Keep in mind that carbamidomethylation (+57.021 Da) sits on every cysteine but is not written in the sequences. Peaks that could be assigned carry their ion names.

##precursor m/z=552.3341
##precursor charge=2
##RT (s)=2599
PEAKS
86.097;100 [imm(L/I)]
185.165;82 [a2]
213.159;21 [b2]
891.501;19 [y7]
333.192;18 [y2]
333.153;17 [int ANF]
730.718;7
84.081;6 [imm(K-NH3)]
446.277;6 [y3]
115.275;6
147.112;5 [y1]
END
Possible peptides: {"VLANFILWK": 0.99}
Modifications: none | Elemental formula: C56H86N12O11 | Precursor mass error: -0.2 ppm | Matched intensity: 95% | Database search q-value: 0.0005 | Order not fixed by the main ion series: V1-L2, A3-I6

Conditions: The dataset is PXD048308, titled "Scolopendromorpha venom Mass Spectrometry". Recorded for this sample: organism: Hemiscolopendra marginata; material: whole venom; extract: tryptic digest with spiked E. coli protein standards. The protein sample was treated with trypsin for digestion. MS instrument: Q Exactive HF.